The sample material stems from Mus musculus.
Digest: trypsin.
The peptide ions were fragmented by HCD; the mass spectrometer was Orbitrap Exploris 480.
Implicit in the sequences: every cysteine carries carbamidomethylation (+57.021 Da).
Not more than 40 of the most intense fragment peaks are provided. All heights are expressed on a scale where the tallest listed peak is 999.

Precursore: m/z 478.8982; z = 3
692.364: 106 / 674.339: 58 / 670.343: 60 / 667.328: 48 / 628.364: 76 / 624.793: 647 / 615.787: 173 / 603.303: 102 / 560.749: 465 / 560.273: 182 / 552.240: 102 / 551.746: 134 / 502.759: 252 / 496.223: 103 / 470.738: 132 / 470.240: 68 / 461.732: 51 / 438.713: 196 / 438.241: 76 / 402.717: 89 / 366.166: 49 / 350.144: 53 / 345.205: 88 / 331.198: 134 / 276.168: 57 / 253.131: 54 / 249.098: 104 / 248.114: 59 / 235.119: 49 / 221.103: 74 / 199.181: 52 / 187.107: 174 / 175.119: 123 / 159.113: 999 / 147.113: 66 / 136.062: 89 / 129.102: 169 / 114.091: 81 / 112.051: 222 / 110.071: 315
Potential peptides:
- SVEDAEDRETRK: almost certain, 99%
Modifications: none | Elemental formula: C56H95N19O25 | Bond coverage: 6 of 11 | Protein match: Signal peptide peptidase-like 2A (Sppl2a, Q9JJF9) | Taxon: Mus musculus | Measured neutral mass: 1433.673 Da
Marked peaks: 147.113 -> y1, 345.205 -> y5++, 402.717 -> y6++, 502.759 -> y8++, 560.273 -> y9++, 624.793 -> y10++, 187.107 -> b2, 129.102 -> y1-H2O, 615.787 -> y10-H2O++, 159.113 -> a2